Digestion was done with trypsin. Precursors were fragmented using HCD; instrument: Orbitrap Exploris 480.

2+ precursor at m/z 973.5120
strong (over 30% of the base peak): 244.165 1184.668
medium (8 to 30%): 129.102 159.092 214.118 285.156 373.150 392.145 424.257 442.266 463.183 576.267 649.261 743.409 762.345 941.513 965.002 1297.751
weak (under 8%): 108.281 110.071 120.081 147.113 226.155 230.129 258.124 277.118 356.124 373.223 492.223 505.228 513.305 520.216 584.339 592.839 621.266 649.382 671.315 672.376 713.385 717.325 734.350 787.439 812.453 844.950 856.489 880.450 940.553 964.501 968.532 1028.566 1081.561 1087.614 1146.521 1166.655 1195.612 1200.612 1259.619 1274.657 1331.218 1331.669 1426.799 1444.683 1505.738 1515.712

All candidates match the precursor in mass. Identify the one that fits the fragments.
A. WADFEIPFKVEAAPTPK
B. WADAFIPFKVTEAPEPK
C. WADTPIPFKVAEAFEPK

A (WADFEIPFKVEAAPTPK). Count the b and y ions that match: 21 for A, 7 for B and 7 for C.

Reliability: 0.99
Fragment matches:
m/z 147.11: y1
m/z 244.17: y2
m/z 442.27: y4
m/z 513.31: y5
m/z 584.34: y6
m/z 713.39: y7
m/z 812.45: y8
m/z 940.55: y9
m/z 1087.61: y10
m/z 1184.67: y11
m/z 592.84: y11++
m/z 1297.75: y12
m/z 649.38: y12++
m/z 1426.80: y13
m/z 787.44: y14++
m/z 844.95: y15++
m/z 258.12: b2
m/z 373.15: b3
m/z 520.22: b4
m/z 649.26: b5
m/z 762.35: b6
m/z 129.10: y1-H2O
m/z 226.16: y2-H2O
m/z 424.26: y4-H2O
m/z 1166.66: y11-H2O
m/z 230.13: a2
m/z 492.22: a4
m/z 621.27: a5
m/z 734.35: a6
m/z 964.50: parent-H2O++
m/z 965.00: parent-NH3++
m/z 277.12: int(FE)
m/z 373.22: int(PFK)
m/z 392.15: int(DFE)
m/z 463.18: int(ADFE)
m/z 505.23: int(DFEI)
m/z 672.38: int(PFKVEA)
m/z 120.08: imm F
m/z 159.09: imm W